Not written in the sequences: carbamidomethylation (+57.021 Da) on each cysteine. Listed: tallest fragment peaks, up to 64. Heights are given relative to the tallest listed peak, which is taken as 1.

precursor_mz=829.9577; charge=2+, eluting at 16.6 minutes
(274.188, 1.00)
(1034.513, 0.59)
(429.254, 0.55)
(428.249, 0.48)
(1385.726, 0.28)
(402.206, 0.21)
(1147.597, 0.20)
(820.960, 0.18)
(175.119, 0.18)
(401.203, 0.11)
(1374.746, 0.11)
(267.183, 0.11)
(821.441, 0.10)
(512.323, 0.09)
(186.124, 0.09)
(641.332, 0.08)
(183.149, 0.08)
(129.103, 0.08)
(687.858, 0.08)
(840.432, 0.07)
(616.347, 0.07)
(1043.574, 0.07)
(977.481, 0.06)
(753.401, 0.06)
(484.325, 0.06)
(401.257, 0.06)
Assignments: y1 = 175.119; y2 = 274.188; y6 = 616.347; y7 = 753.401; y8 = 840.432; y9 = 977.481; y10 = 1034.513; y11 = 1147.597; y13++ = 687.858; b2 = 186.124; b5 = 512.323; b10 = 1043.574; b14 = 1385.726; b3-H2O = 267.183; a5 = 484.325; prec-H2O++ = 820.960; prec-NH3++ = 821.441
Best hit: GKVNLIGHSHGGLDVR
Estimated confidence: secure, 99%
Calculated monoisotopic mass: 1657.9012 Da
Error: -0.2 ppm
Explained intensity: 65%
Backbone bonds with an ion: 10 of 15
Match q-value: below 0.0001
Taxon: Myxococcus xanthus

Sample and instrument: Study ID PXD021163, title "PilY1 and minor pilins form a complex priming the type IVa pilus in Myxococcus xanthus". Material from Myxococcus xanthus DK 1622 was analysed. Experimental condition: strain: DK1622 derivative. Digestion of the proteins employed trypsin. The measurements were made on Q Exactive.